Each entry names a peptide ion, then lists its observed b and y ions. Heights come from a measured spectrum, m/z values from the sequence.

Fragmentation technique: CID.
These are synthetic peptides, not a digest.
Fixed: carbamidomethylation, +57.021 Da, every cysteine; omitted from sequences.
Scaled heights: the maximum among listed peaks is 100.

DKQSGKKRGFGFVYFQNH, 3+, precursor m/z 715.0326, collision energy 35
* 230.114 | 1 <b_4++>
* 244.129 | 3 <b_2>
* 270.120 | 4 <y_2>
* 273.127 | 1 <y_4++>
* 322.672 | 1 <b_6++>
* 372.188 | 4 <b_3>
* 398.178 | 3 <y_3>
* 404.193 | 1 <y_6++>
* 459.220 | 2 <b_4>
* 464.770 | 2 <b_8++>
* 493.281 | 2 <b_9++>
* 506.238 | 1 <y_8++>
* 516.241 | 2 <b_5>
* 545.247 | 7 <y_4>
* 566.815 | 5 <b_10++>
* 579.772 | 4 <y_9++>
* 595.325 | 4 <b_11++>
* 608.283 | 7 <y_10++>
* 644.336 | 8 <b_6>
* 686.333 | 15 <y_11++>
* 708.310 | 5 <y_5>
* 718.394 | 2 <b_13++>
* 750.381 | 9 <y_12++>
* 772.431 | 3 <b_7>
* 799.926 | 19 <b_14++>
* 807.378 | 7 <y_6>
* 814.428 | 6 <y_13++>
* 842.939 | 10 <y_14++>
* 873.460 | 21 <b_15++>
* 886.455 | 40 <y_15++>
* 928.532 | 6 <b_8>
* 937.489 | 38 <b_16++>
* 950.484 | 23 <y_16++>
* 954.447 | 2 <y_7>
* 985.554 | 20 <b_9>
* 994.510 | 100 <b_17++>
* 1011.468 | 4 <y_8>
* 1014.532 | 1 <y_17++>
* 1132.622 | 1 <b_10>
* 1158.537 | 1 <y_9>
* 1189.644 | 1 <b_11>
* 1215.558 | 2 <y_10>
* 1336.712 | 1 <b_12>
* 1371.659 | 1 <y_11>
* 1435.781 | 1 <b_13>
* 1499.754 | 1 <y_12>
* 1598.844 | 1 <b_14>
* 1745.912 | 1 <b_15>

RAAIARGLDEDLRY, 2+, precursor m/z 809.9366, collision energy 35
* 228.146 | 1 <b_2>
* 299.183 | 1 <b_3>
* 338.182 | 1 <y_2>
* 405.259 | 1 <b_8++>
* 412.267 | 1 <b_4>
* 451.266 | 65 <y_3>
* 462.772 | 5 <b_9++>
* 483.304 | 1 <b_5>
* 527.294 | 1 <b_10++>
* 566.293 | 13 <y_4>
* 584.807 | 10 <b_11++>
* 604.307 | 1 <y_10++>
* 639.405 | 4 <b_6>
* 641.349 | 2 <b_12++>
* 695.336 | 41 <y_5>
* 696.367 | 12 <y_12++>
* 696.426 | 12 <b_7>
* 719.400 | 100 <b_13++>
* 731.886 | 3 <y_13++>
* 810.363 | 1 <y_6>
* 923.447 | 1 <y_7>
* 924.537 | 54 <b_9>
* 980.468 | 6 <y_8>
* 1053.580 | 5 <b_10>
* 1136.569 | 1 <y_9>
* 1168.607 | 34 <b_11>
* 1207.607 | 1 <y_10>
* 1281.691 | 1 <b_12>
* 1320.691 | 1 <y_11>
* 1391.728 | 1 <y_12>
* 1462.765 | 1 <y_13>

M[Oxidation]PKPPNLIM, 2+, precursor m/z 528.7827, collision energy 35
* 150.058 | 1 <y_1>
* 245.095 | 2 <b_2>
* 263.142 | 7 <y_2>
* 284.152 | 1 <b_5++>
* 341.173 | 2 <b_6++>
* 373.190 | 3 <b_3>
* 376.226 | 2 <y_3>
* 397.715 | 45 <b_7++>
* 406.739 | 2 <y_7++>
* 454.257 | 100 <b_8++>
* 455.265 | 3 <y_8++>
* 470.243 | 2 <b_4>
* 490.269 | 2 <y_4>
* 567.296 | 1 <b_5>
* 587.322 | 1 <y_5>
* 681.339 | 3 <b_6>
* 684.375 | 4 <y_6>
* 794.423 | 33 <b_7>
* 812.470 | 1 <y_7>
* 907.507 | 8 <b_8>
* 909.523 | 1 <y_8>

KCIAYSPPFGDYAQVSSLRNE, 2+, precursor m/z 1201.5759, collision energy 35
* 402.217 | 1 <b_3>
* 418.204 | 2 <y_3>
* 473.254 | 2 <b_4>
* 531.289 | 2 <y_4>
* 561.276 | 1 <b_10++>
* 618.321 | 6 <y_5>
* 636.317 | 8 <b_5>
* 641.307 | 1 <y_11++>
* 700.321 | 1 <b_12++>
* 705.353 | 21 <y_6>
* 723.349 | 19 <b_6>
* 735.840 | 1 <b_13++>
* 743.352 | 1 <y_13++>
* 791.878 | 1 <y_14++>
* 804.421 | 9 <y_7>
* 820.402 | 2 <b_7>
* 840.405 | 17 <y_15++>
* 849.403 | 1 <b_15++>
* 892.919 | 1 <b_16++>
* 917.455 | 1 <b_8>
* 932.480 | 8 <y_8>
* 936.435 | 1 <b_17++>
* 965.453 | 3 <y_17++>
* 992.977 | 2 <b_18++>
* 1000.971 | 2 <y_18++>
* 1003.517 | 7 <y_9>
* 1057.513 | 3 <y_19++>
* 1064.523 | 6 <b_9>
* 1071.028 | 14 <b_19++>
* 1121.545 | 3 <b_10>
* 1128.049 | 32 <b_20++>
* 1137.528 | 12 <y_20++>
* 1166.580 | 41 <y_10>
* 1236.572 | 19 <b_11>
* 1281.607 | 4 <y_11>
* 1338.628 | 10 <y_12>
* 1399.635 | 3 <b_12>
* 1470.672 | 6 <b_13>
* 1485.697 | 4 <y_13>
* 1582.750 | 15 <y_14>
* 1598.731 | 5 <b_14>
* 1679.802 | 100 <y_15>
* 1697.799 | 10 <b_15>
* 1766.834 | 34 <y_16>
* 1784.831 | 4 <b_16>
* 1871.863 | 1 <b_17>
* 1929.898 | 11 <y_17>
* 1984.947 | 2 <b_18>

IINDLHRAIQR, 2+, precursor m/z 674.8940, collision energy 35
* 227.175 | 2 <b_2>
* 303.178 | 3 <y_2>
* 322.204 | 1 <y_5++>
* 341.218 | 1 <b_3>
* 390.733 | 4 <y_6++>
* 416.262 | 4 <y_3>
* 431.748 | 1 <b_7++>
* 447.275 | 100 <y_7++>
* 456.245 | 6 <b_4>
* 467.267 | 3 <b_8++>
* 487.299 | 14 <y_4>
* 504.789 | 7 <y_8++>
* 523.809 | 3 <b_9++>
* 561.810 | 4 <y_9++>
* 569.329 | 1 <b_5>
* 587.838 | 5 <b_10++>
* 618.352 | 7 <y_10++>
* 643.400 | 6 <y_5>
* 706.388 | 4 <b_6>
* 780.459 | 2 <y_6>
* 862.489 | 5 <b_7>
* 893.543 | 1 <y_7>
* 933.526 | 4 <b_8>
* 1008.570 | 1 <y_8>
* 1046.611 | 7 <b_9>
* 1122.613 | 1 <y_9>
* 1174.669 | 18 <b_10>

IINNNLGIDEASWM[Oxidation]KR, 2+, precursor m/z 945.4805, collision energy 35
* 303.214 | 3 <y_2>
* 341.218 | 3 <b_3>
* 450.249 | 7 <y_3>
* 455.261 | 5 <b_4>
* 569.304 | 14 <b_5>
* 576.279 | 1 <y_9++>
* 604.790 | 2 <y_10++>
* 636.329 | 12 <y_4>
* 661.332 | 5 <y_11++>
* 682.388 | 14 <b_6>
* 718.354 | 9 <y_12++>
* 723.361 | 31 <y_5>
* 739.410 | 6 <b_7>
* 775.375 | 19 <y_13++>
* 794.398 | 32 <y_6>
* 832.396 | 76 <y_14++>
* 852.494 | 9 <b_8>
* 858.425 | 1 <b_15++>
* 888.939 | 13 <y_15++>
* 923.440 | 91 <y_7>
* 967.521 | 16 <b_9>
* 1038.467 | 69 <y_8>
* 1096.563 | 4 <b_10>
* 1151.551 | 19 <y_9>
* 1167.600 | 3 <b_11>
* 1208.573 | 100 <y_10>
* 1254.632 | 2 <b_12>
* 1321.657 | 28 <y_11>
* 1435.700 | 10 <y_12>
* 1440.712 | 2 <b_13>
* 1549.743 | 4 <y_13>
* 1587.747 | 1 <b_14>
* 1663.786 | 5 <y_14>
* 1715.842 | 3 <b_15>
* 1776.870 | 1 <y_15>

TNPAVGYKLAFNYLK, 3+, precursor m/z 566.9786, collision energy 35
* 212.134 | 1 <y_3++>
* 216.098 | 6 <b_2>
* 313.151 | 1 <b_3>
* 342.689 | 1 <y_5++>
* 378.208 | 1 <y_6++>
* 416.222 | 1 <b_8++>
* 423.260 | 1 <y_3>
* 434.750 | 1 <y_7++>
* 472.764 | 1 <b_9++>
* 483.256 | 1 <b_5>
* 498.797 | 1 <y_8++>
* 537.303 | 1 <y_4>
* 540.278 | 1 <b_6>
* 580.329 | 1 <y_9++>
* 581.816 | 1 <b_11++>
* 608.840 | 5 <y_10++>
* 658.374 | 2 <y_11++>
* 684.372 | 1 <y_5>
* 693.893 | 1 <y_12++>
* 703.341 | 2 <b_7>
* 720.370 | 1 <b_13++>
* 742.419 | 100 <y_13++>
* 755.409 | 1 <y_6>
* 799.440 | 1 <y_14++>
* 831.436 | 1 <b_8>
* 868.493 | 1 <y_7>
* 944.520 | 1 <b_9>
* 996.588 | 1 <y_8>
* 1015.557 | 1 <b_10>
* 1276.668 | 1 <b_12>

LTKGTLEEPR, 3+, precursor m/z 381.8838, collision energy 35
* 136.589 | 1 <y_2++>
* 172.121 | 1 <b_3++>
* 175.119 | 3 <y_1>
* 201.111 | 1 <y_3++>
* 215.139 | 8 <b_2>
* 251.155 | 1 <b_5++>
* 265.632 | 4 <y_4++>
* 272.172 | 46 <y_2>
* 307.697 | 11 <b_6++>
* 322.174 | 4 <y_5++>
* 343.234 | 1 <b_3>
* 372.219 | 16 <b_7++>
* 372.698 | 5 <y_6++>
* 400.255 | 1 <b_4>
* 401.209 | 29 <y_7++>
* 401.214 | 29 <y_3>
* 436.740 | 15 <b_8++>
* 465.256 | 29 <y_8++>
* 485.266 | 1 <b_9++>
* 501.303 | 7 <b_5>
* 515.780 | 100 <y_9++>
* 530.257 | 33 <y_4>
* 614.387 | 9 <b_6>
* 643.341 | 1 <y_5>
* 743.430 | 3 <b_7>
* 744.389 | 1 <y_6>
* 801.410 | 1 <y_7>
* 872.472 | 1 <b_8>